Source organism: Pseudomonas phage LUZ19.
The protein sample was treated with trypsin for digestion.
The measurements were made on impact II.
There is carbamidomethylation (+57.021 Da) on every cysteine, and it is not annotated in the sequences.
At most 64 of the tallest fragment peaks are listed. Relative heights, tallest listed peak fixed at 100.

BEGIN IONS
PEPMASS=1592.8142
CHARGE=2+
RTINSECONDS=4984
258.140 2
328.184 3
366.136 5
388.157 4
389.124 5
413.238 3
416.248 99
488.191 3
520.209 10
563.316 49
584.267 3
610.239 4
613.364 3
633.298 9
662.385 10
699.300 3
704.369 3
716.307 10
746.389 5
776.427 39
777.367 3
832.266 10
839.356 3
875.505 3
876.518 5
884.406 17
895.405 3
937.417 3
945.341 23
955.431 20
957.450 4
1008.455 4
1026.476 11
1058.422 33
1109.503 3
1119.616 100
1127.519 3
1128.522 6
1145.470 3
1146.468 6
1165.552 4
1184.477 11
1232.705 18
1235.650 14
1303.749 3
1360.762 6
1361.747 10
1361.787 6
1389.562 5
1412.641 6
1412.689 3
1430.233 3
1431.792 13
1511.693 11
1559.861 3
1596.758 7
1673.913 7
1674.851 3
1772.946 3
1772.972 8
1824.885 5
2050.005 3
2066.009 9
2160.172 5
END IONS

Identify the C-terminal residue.
Lysine (K).

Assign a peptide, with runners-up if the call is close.
1. DLVTGDDPAAATGDIVNGAAGALPFVNVFPATK: secure

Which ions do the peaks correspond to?
416.25 -> y4, 563.32 -> y5, 662.39 -> y6, 776.43 -> y7, 875.51 -> y8, 1119.62 -> y10, 1232.71 -> y11, 1303.75 -> y12, 1360.76 -> y13, 1431.79 -> y14, 1559.86 -> y16, 1673.91 -> y17, 1772.97 -> y18, 328.18 -> b3, 716.31 -> b7, 884.41 -> b9, 955.43 -> b10, 1026.48 -> b11, 1127.52 -> b12, 1412.64 -> b15, 1511.69 -> b16, 1824.89 -> b20, 2066.01 -> b23, 937.42 -> b10-H2O, 1008.46 -> b11-H2O, 1109.50 -> b12-H2O

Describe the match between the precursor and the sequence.
By calculation the m/z is 1592.8117, which means an error of +1.6 ppm.

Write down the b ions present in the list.
b3, b7, b9, b10, b11, b12, b15, b16, b20 and b23.